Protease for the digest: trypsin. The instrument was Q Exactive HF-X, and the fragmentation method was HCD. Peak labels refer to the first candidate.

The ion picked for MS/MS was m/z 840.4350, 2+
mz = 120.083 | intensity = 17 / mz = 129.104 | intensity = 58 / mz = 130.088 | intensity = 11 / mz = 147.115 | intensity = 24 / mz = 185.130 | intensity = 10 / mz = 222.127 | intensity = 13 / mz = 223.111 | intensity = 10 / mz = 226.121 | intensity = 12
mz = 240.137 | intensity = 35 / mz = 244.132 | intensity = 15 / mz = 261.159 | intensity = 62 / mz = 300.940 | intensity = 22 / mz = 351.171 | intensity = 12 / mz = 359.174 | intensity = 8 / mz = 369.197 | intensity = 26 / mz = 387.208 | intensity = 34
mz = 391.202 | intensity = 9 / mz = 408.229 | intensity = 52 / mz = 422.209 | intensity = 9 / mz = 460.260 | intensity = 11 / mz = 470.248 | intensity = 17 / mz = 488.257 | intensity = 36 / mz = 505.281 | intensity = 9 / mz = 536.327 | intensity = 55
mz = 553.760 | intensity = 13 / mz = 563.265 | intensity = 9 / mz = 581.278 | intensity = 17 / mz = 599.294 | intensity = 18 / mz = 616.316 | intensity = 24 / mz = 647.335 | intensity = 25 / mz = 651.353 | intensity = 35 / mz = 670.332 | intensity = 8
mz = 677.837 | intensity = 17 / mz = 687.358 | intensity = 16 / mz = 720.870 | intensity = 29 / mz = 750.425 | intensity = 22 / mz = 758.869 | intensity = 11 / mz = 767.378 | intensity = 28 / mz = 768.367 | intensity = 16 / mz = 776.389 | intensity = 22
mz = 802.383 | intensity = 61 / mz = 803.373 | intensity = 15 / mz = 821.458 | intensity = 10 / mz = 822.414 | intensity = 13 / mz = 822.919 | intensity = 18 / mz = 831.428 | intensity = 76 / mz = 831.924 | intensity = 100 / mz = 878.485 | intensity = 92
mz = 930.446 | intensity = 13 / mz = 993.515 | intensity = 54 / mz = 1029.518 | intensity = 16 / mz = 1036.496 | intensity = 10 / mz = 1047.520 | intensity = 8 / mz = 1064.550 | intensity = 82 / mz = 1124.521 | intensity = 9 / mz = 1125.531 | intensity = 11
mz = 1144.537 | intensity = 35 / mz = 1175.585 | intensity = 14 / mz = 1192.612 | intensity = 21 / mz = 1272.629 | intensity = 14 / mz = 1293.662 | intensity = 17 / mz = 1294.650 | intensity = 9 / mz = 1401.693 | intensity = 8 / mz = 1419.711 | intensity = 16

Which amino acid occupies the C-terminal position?
The residue is lysine (K).

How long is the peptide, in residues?
15 residues.

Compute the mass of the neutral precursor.
Multiplying (m/z − 1.00728) by 2 gives a neutral mass of 1678.855 Da.

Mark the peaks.
  147.115 y1 +K
  261.159 y2 +N
  408.229 y3 +F
  536.327 y4 +K
  651.353 y5 +D
  750.425 y6 +V
  821.458 y7 +A
  878.485 y8 +G
  993.515 y9 +D
  1064.550 y10 +A
  1192.612 y11 +Q
  1293.662 y12 +T
  647.335 y12++
  720.870 y13++ +F
  240.137 b2 +(pyro)-QK
  387.208 b3 +F
  488.257 b4 +T
  616.316 b5 +Q
  687.358 b6 +A
  802.383 b7 +D
  930.446 b9 +GA
  1029.518 b10 +V
  1144.537 b11 +D
  1272.629 b12 +K
  1419.711 b13 +F
  767.378 b14++ +N
  129.104 y1-H2O
  130.088 y1-NH3
  244.132 y2-NH3
  391.202 y3-NH3
  1047.520 y10-NH3
  1175.585 y11-NH3
  222.127 b2-H2O
  223.111 b2-NH3
  369.197 b3-H2O
  470.248 b4-H2O
  599.294 b5-NH3
  670.332 b6-NH3
  1401.693 b13-H2O
  758.869 b14-NH3++
  460.260 a4
  831.428 p-H2O++
  831.924 p-NH3++
  505.281 int KFTQ
  120.083 Imm-F

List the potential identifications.
* (pyro)-QKFTQADGAVDKFNK, 0.99

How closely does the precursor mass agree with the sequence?
The calculated m/z comes out at 840.4230, for an error of +14.3 ppm.

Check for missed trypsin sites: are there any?
2 left uncut: after K2 and K12.